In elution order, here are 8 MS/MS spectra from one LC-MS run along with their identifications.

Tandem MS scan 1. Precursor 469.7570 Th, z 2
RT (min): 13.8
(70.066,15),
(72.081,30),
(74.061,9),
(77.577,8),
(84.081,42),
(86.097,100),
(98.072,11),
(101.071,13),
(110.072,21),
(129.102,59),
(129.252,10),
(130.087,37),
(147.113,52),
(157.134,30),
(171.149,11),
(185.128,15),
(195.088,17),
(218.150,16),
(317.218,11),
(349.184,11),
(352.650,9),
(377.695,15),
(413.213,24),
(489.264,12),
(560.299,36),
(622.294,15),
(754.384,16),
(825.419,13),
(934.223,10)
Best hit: IAGHAGDVAK - very high
Neutral mass: 937.499 Da
Residues whose order the peaks leave open: G6-D7
Matched peaks: 86.097 is immonium L/I, 129.102 is y1-18, 147.113 is y1, 84.081 is immonium K-17, 130.087 is y1-17, 560.299 is y6, 72.081 is immonium V, 157.134 is a2, 413.213 is y9^2+, 110.072 is immonium H, 195.088 is internal GH, 218.150 is y2, 754.384 is y8, 185.128 is b2, 377.695 is y8^2+, 622.294 is b7, 825.419 is y9, 489.264 is y5, 317.218 is y3, 349.184 is y7^2+

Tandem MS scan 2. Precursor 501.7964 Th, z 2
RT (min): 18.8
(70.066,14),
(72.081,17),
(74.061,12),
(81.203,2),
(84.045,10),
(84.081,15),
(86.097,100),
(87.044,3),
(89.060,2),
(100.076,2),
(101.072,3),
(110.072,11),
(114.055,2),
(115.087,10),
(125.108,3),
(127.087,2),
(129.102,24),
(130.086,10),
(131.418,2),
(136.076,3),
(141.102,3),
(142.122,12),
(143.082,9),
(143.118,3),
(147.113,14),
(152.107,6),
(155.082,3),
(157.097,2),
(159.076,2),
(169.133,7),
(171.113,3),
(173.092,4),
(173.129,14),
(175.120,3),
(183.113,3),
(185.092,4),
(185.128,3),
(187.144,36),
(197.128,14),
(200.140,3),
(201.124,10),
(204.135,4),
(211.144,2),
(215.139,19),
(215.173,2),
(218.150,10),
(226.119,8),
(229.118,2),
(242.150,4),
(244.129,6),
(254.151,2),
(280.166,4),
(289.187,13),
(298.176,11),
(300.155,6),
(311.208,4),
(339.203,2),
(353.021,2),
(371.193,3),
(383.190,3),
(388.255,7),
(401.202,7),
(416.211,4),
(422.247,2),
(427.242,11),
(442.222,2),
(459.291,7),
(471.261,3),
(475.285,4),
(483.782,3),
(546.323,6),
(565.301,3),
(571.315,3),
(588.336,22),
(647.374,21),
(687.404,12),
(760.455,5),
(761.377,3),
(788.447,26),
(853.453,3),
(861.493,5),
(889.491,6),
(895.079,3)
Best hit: LTTVEAVAAK - very high
Neutral mass: 1001.578 Da
Residues whose order the peaks leave open: none
Matched peaks: 86.097 is immonium L/I, 187.144 is a2, 788.447 is y8, 129.102 is y1-18, 588.336 is y6, 215.139 is b2, 72.081 is immonium V, 84.081 is immonium K-17, 147.113 is y1, 197.128 is b2-18, 289.187 is y3, 687.404 is y7, 74.061 is immonium T, 298.176 is b3-18, 115.087 is internal AA-28, 201.124 is y2-17, 130.086 is y1-17, 84.045 is immonium E-18, 218.150 is y2, 143.082 is internal AA, 401.202 is internal TVEA, 459.291 is y5, 388.255 is y4, 889.491 is y9, 300.155 is internal VEA, 242.150 is internal AVA, 371.193 is internal EAVA, 171.113 is internal AV, 571.315 is y6-17, 200.140 is y2-18, 143.118 is internal AV-28, 229.118 is internal VE

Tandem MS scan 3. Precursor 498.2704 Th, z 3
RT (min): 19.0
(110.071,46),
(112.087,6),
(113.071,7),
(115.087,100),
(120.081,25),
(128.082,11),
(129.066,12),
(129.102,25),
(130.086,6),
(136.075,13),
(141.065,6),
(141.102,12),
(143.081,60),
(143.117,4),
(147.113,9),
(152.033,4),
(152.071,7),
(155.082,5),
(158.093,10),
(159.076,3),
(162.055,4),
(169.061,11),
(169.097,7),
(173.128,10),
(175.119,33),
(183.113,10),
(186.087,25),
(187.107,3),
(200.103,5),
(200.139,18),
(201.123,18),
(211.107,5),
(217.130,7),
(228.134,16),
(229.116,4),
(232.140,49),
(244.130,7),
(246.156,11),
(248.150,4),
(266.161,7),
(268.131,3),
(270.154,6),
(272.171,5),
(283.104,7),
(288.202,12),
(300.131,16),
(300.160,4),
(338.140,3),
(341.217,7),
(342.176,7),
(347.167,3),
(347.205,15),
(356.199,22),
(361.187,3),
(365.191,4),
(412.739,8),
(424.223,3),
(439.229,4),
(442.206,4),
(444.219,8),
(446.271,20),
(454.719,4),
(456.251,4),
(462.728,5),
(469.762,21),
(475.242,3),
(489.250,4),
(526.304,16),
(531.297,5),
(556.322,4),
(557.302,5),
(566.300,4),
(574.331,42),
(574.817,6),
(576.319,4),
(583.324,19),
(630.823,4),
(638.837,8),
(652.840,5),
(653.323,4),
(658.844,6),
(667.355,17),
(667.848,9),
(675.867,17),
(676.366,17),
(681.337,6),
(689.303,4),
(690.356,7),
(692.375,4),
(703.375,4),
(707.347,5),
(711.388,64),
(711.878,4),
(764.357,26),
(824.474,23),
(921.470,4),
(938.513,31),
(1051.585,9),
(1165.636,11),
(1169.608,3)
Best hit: AAGQNLNLHQVTAR - very high
Neutral mass: 1491.789 Da
Residues whose order the peaks leave open: none
Matched peaks: 115.087 is a2, 711.388 is y6, 143.081 is b2, 110.071 is immonium H, 574.331 is y5, 175.119 is y1, 938.513 is y8, 186.087 is internal GQ, 824.474 is y7, 356.199 is y6^2+, 469.762 is y8^2+, 446.271 is y4, 583.324 is y10^2+, 201.123 is internal VT, 200.139 is internal NL-28, 676.366 is y12^2+ M+1, 675.867 is y12^2+, 667.355 is y12-17^2+, 526.304 is y9^2+, 300.131 is internal GQN, 228.134 is internal NL, 347.205 is y3, 129.066 is internal AG, 1165.636 is y10, 246.156 is y2, 173.128 is internal VT-28, 158.093 is y1-17, 183.113 is internal VT-18, 638.837 is y11-17^2+, 412.739 is y7^2+, 342.176 is internal NLN, 341.217 is internal LNL, 112.087 is immonium R-17, 574.817 is y10-17^2+, 200.103 is b3, 557.302 is y5-17, 442.206 is b5, 556.322 is y5-18, 365.191 is internal NLH

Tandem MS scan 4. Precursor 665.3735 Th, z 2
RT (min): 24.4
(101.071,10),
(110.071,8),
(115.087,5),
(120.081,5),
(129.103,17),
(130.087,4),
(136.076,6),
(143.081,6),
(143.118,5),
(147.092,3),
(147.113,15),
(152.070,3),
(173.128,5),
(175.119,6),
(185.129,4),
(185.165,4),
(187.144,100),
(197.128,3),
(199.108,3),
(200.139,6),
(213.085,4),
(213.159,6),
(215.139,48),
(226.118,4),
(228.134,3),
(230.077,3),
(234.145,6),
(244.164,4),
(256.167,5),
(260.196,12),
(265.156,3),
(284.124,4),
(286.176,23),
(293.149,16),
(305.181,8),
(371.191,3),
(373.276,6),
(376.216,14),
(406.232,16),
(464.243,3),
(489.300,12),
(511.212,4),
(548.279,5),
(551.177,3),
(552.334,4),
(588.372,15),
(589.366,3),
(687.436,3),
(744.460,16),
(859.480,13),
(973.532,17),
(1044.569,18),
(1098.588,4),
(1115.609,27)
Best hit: TLAANDGVVIAASK - very high
Neutral mass: 1328.732 Da
Residues whose order the peaks leave open: T1-L2
Matched peaks: 187.144 is a2, 215.139 is b2, 1115.609 is y12, 286.176 is b3, 1044.569 is y11, 129.103 is y1-18, 973.532 is y10, 744.460 is y8, 588.372 is y6, 147.113 is y1, 376.216 is y4, 859.480 is y9, 489.300 is y5, 305.181 is y3, 143.081 is internal AA, 213.159 is internal VI, 234.145 is y2, 256.167 is internal LAA, 115.087 is internal AA-28, 185.165 is internal VI-28, 1098.588 is y12-17, 130.087 is y1-17, 185.129 is internal LA, 230.077 is internal ND, 687.436 is y7, 197.128 is b2-18, 371.191 is internal DGVV

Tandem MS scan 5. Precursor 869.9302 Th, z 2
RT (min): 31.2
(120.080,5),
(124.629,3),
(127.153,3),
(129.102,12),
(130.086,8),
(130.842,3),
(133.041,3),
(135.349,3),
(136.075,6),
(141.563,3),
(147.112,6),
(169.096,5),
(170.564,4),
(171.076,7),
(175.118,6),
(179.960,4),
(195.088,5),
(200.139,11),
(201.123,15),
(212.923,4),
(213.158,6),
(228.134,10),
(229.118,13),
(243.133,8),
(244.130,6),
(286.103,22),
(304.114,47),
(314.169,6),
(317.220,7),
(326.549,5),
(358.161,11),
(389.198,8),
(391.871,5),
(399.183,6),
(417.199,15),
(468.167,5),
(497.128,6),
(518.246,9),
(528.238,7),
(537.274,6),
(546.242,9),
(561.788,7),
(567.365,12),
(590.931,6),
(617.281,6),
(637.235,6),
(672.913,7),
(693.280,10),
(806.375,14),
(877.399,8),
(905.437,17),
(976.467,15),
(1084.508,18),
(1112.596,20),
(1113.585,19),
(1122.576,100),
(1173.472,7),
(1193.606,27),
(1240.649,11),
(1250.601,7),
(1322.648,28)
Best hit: STDLEAPEDVDHLVAK - high
Neutral mass: 1737.846 Da
Residues whose order the peaks leave open: S1-D3, P7-D11, H12-L13, V14-A15
Matched peaks: 1122.576 is y10, 304.114 is b3, 1322.648 is y12, 1193.606 is y11, 286.103 is b3-18, 417.199 is b4, 201.123 is y2-17, 229.118 is internal DL, 567.365 is y5, 129.102 is y1-18, 200.139 is y2-18, 358.161 is internal DLE, 693.280 is internal PEDVDH, 546.242 is b5, 518.246 is a5, 243.133 is internal LE, 130.086 is y1-17, 171.076 is b2-18, 561.788 is y10^2+, 317.220 is y3, 528.238 is b5-18, 314.169 is internal LEA, 213.158 is internal LV, 617.281 is b6, 399.183 is b4-18, 147.112 is y1, 169.096 is internal AP

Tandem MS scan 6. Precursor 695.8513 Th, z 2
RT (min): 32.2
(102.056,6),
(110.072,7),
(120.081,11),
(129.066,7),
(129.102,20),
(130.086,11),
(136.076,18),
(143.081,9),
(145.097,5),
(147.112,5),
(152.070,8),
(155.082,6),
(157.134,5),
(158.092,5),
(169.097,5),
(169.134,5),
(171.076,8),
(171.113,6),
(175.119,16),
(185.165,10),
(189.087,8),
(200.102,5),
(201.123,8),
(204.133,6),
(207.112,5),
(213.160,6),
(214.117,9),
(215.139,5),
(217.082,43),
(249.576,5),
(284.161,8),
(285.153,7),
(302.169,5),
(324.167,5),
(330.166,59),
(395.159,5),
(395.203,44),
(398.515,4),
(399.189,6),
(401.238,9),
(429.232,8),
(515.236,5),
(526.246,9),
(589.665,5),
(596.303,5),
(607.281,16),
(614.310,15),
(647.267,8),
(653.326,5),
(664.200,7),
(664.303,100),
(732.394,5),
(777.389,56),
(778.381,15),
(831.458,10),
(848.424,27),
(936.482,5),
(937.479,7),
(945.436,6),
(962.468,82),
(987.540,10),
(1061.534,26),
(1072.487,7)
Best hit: TDLVNAIGPDGYR - very high
Neutral mass: 1389.688 Da
Residues whose order the peaks leave open: T1-D2, P9-D10, G11-Y12
Matched peaks: 664.303 is y6, 962.468 is y9, 330.166 is b3, 777.389 is y7, 395.203 is y3, 217.082 is b2, 848.424 is y8, 1061.534 is y10, 136.076 is immonium Y, 607.281 is y5, 175.119 is y1, 614.310 is b6, 185.165 is internal LV-28, 401.238 is a4, 214.117 is internal VN, 526.246 is b5-17, 189.087 is a2, 429.232 is b4, 285.153 is internal VNA, 171.113 is internal IG, 945.436 is y9-17, 155.082 is internal GP, 213.160 is internal LV, 302.169 is a3, 596.303 is b6-18, 158.092 is y1-17

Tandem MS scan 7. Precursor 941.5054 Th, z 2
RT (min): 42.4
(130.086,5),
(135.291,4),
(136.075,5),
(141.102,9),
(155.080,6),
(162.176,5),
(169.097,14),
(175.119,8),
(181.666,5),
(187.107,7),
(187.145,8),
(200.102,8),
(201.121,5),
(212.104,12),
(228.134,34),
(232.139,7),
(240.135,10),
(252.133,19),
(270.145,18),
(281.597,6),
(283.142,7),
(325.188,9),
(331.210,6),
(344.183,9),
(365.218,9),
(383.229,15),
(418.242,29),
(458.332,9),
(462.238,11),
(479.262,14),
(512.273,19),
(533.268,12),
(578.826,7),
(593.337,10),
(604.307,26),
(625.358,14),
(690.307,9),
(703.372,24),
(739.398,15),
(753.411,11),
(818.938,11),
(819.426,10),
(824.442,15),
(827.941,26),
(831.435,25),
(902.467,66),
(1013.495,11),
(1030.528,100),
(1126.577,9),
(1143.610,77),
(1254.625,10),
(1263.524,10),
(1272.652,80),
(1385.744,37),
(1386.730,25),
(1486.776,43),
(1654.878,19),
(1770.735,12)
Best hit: INPATLELQAQVADSVGR - very high
Neutral mass: 1880.996 Da
Residues whose order the peaks leave open: I1-N2
Matched peaks: 1030.528 is y10, 1272.652 is y12, 1143.610 is y11, 902.467 is y9, 1486.776 is y14, 1385.744 is y13, 228.134 is b2, 418.242 is y4, 604.307 is y6, 827.941 is y16^2+, 831.435 is y8, 703.372 is y7, 1654.878 is y16, 512.273 is internal PATLE, 252.133 is internal PAT-18, 270.145 is internal PAT, 383.229 is internal PATL, 739.398 is b7, 479.262 is b5-18, 625.358 is internal PATLEL, 169.097 is internal PA, 533.268 is y5, 212.104 is internal NP, 1013.495 is y10-17, 818.938 is y16-18^2+, 819.426 is y16-17^2+, 344.183 is internal TLE, 1126.577 is y11-17, 141.102 is internal PA-28, 325.188 is b3, 175.119 is y1, 200.102 is internal QA, 283.142 is internal NPA, 187.107 is internal SV, 232.139 is y2, 331.210 is y3

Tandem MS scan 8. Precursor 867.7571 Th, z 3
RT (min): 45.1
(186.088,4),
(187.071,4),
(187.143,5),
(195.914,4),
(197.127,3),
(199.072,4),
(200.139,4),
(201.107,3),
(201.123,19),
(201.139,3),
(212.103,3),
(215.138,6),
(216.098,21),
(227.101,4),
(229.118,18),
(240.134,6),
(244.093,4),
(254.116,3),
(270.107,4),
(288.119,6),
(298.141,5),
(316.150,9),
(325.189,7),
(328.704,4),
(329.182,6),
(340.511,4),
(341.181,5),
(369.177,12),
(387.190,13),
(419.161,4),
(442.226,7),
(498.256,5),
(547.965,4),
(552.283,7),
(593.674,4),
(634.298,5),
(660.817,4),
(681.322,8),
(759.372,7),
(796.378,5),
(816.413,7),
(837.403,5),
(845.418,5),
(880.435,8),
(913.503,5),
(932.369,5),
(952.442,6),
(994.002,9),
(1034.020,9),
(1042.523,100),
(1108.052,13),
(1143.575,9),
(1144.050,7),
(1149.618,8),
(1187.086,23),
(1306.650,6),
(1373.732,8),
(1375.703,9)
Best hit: VESAMPNLELHLISDRDEFTER - very high
Neutral mass: 2600.249 Da
Residues whose order the peaks leave open: V1-E2, N7-L8, E9-L10, H11-L12, I13-D15, R16-D17, F19-R22
Matched peaks: 1042.523 is y17^2+, 1187.086 is y20^2+, 201.123 is a2, 229.118 is b2, 387.190 is b4, 1108.052 is y18^2+, 369.177 is b4-18, 994.002 is y16^2+, 316.150 is b3, 1143.575 is y19^2+, 1034.020 is y17-17^2+, 681.322 is y5, 880.435 is y14^2+, 816.413 is b15-18^2+, 759.372 is y12^2+, 325.189 is internal PNL, 552.283 is y4, 952.442 is y7, 288.119 is internal ESA, 634.298 is y10^2+, 298.141 is b3-18, 419.161 is internal ESAM, 270.107 is internal ESA-18, 212.103 is internal PN

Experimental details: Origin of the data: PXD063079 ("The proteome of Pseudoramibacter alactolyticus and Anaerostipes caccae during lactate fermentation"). Species listed for the study: Anaerostipes caccae and Pseudoramibacter alactolyticus. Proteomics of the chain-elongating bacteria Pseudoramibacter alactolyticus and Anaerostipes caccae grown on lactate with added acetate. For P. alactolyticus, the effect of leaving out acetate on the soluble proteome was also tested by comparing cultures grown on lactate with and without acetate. Experimental condition: material: cells; time: mid-exponential phase. Proteins were cut into peptides with trypsin. Spectra were acquired by HCD fragmentation; the instrument was Q Exactive.